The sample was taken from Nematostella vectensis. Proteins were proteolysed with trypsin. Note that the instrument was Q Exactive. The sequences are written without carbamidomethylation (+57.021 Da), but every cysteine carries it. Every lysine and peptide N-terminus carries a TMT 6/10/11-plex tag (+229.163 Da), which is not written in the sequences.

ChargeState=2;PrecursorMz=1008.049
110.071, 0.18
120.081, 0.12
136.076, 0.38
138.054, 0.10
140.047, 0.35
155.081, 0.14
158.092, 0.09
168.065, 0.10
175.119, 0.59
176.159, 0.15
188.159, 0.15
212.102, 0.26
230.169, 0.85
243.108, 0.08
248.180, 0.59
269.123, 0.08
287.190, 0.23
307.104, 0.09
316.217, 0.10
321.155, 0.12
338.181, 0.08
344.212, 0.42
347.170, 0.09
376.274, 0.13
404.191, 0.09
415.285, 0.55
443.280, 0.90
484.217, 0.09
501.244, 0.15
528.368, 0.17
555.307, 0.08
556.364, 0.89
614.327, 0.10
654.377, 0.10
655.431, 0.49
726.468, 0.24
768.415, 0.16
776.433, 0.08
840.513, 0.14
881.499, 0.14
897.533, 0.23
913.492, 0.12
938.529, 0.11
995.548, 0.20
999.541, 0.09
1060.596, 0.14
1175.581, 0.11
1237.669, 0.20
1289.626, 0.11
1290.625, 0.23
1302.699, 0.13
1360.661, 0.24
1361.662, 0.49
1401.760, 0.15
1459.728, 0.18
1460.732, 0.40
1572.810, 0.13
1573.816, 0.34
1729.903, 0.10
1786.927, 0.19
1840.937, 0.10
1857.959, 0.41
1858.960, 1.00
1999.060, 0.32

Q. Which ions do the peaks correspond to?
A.
y1 +R 175.119
y2 +Y 338.181
y3 +Y 501.244
y4 +I 614.327
y9 1175.581
y10 +N 1289.626
y11 +A 1360.661
y12 +V 1459.728
y13 +I 1572.810
b1 +G 287.190
b2 +G 344.212
b3 +V 443.280
b4 +I 556.364
b5 +V 655.431
b6 +A 726.468
b7 +N 840.513
b8 +G 897.533
b9 +Y 1060.596
b11 +QN 1302.699
b12 +V 1401.760
y1-NH3 158.092
y2-NH3 321.155
y3-NH3 484.217
a2 316.217
a3 415.285
a4 528.368
precursor-NH3++ 999.541
internal-QN 243.108
immonium Y 136.076
intact tag 230.169

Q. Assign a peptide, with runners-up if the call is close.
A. GGVIVANGYQNVIYYR
P(correct): 99%
Could also be: n/a

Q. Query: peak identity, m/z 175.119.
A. m/z 175.119: y1, the last residue (R), charge 1+.

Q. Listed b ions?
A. b1, b2, b3, b4, b5, b6, b7, b8, b9, b11 and b12.